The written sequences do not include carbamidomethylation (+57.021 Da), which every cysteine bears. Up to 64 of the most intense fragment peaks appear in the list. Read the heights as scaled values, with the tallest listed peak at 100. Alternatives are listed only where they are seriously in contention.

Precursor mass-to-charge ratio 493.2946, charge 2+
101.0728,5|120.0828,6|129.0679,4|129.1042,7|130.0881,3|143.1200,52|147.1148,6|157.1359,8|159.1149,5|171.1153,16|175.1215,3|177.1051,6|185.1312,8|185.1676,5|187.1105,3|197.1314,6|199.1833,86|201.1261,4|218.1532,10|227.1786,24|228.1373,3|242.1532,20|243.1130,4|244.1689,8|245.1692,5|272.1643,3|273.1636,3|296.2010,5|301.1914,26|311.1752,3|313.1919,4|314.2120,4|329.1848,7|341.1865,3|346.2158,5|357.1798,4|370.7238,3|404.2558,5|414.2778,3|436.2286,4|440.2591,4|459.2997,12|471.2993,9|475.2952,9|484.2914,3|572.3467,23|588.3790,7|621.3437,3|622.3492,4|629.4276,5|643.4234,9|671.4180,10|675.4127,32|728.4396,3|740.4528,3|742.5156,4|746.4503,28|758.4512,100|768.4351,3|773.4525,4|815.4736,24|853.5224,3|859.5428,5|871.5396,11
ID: GLGDAILQAK (0.99)
Modified residues: none; Molecular formula: C43H76N12O14; Monoisotopic mass: 984.5604 Da; Precursor mass error: +14.4 ppm; Matched intensity: 40%; Backbone bonds with an ion: 7 of 9; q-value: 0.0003; Neutral mass: 984.575 Da; Stretches of unproven order: G1-L2, A5-I6
Assigned peaks:
758.4512: y7
143.1200: a2
815.4736: y8
171.1153: b2
459.2997: y4
218.1532: y2
643.4234: y6
329.1848: y3-NH3
129.1042: y1-H2O
147.1148: y1
101.0728: immonium Q
346.2158: y3
201.1261: y2-NH3
313.1919: int. LQA
357.1798: int. LGDA
228.1373: b3
484.2914: prec-H2O^2+
130.0881: y1-NH3
768.4351: b8
370.7238: y7-H2O^2+

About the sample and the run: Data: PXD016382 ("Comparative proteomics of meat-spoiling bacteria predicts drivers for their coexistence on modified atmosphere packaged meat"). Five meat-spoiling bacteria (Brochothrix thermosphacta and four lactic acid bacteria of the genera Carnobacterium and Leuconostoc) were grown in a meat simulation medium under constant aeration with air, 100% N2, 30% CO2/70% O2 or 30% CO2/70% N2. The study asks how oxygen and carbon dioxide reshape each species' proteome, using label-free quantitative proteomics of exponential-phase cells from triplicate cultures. Conditions of this sample: material: bacterial cells; medium: meat simulation medium; time: exponential growth phase. Digestion protease: trypsin. Tandem mass spectra were obtained on Q Exactive HF-X by means of HCD fragmentation.